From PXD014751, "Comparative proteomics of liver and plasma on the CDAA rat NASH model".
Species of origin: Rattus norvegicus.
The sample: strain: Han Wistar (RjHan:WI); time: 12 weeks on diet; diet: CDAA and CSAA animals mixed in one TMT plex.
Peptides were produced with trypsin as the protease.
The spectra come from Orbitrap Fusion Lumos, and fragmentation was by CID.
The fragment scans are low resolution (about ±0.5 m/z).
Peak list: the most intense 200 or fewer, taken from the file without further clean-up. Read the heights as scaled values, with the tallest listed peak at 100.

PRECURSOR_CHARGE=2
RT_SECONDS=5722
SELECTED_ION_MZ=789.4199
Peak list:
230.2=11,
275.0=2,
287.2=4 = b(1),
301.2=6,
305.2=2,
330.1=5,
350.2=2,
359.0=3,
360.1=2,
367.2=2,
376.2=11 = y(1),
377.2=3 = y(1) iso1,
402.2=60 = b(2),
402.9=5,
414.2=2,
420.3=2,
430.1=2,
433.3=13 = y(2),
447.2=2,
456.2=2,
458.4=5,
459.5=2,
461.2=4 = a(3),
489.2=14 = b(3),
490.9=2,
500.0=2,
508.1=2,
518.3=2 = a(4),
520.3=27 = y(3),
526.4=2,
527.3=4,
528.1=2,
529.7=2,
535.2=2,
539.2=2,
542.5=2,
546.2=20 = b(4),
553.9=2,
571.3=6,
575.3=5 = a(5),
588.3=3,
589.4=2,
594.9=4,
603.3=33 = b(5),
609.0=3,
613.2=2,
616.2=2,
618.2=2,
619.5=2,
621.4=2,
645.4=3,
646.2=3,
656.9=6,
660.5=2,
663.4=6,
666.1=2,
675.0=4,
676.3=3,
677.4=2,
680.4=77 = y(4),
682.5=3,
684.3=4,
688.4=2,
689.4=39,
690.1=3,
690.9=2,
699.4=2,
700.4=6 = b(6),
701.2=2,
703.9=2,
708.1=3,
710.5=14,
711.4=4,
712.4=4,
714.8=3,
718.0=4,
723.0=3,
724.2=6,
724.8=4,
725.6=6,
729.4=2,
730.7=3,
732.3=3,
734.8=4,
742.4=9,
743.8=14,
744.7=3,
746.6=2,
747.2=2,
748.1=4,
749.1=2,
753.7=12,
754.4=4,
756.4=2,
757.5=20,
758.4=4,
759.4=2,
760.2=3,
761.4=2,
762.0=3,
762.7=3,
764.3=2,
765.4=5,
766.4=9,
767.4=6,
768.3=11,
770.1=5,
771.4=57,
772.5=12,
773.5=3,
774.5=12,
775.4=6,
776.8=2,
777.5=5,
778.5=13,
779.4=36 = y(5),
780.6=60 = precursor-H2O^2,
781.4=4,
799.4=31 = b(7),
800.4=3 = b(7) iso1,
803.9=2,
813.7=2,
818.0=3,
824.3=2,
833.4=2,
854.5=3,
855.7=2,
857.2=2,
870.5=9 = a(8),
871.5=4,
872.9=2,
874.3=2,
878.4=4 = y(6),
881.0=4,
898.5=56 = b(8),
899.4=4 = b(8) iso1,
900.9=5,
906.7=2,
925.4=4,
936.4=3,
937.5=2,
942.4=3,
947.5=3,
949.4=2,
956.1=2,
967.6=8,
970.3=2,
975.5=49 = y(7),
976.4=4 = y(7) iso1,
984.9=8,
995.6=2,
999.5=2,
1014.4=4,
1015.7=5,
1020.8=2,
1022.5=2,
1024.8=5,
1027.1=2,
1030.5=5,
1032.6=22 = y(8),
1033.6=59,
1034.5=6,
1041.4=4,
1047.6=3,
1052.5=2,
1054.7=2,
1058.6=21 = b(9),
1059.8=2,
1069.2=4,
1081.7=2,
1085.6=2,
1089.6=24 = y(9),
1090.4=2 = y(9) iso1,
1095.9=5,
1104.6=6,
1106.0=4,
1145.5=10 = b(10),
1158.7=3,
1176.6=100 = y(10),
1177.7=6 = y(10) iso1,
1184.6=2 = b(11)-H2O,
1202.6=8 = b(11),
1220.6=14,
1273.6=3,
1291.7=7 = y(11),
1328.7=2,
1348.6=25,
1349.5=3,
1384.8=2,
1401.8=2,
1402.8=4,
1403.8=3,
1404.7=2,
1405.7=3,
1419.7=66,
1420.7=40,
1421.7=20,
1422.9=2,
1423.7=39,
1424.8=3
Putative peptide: (+229.16)-GDSGGPVVC(+57.02)SGK(+229.16)
Certainty: 0.99
Modifications: a TMT 6/10/11-plex tag on the N-terminus, carbamidomethylation on C9 and a TMT 6/10/11-plex tag on K12; Monoisotopic mass: 1576.8285 Da; Precursor error: -2.1 ppm; Intensity explained: 44%; Bonds covered: 11 of 11; From protein: Serine protease 1 (PRSS1, P00760); Protein positions: 198-209; Termini: one end was not made by the enzyme; Stretches of unproven order: none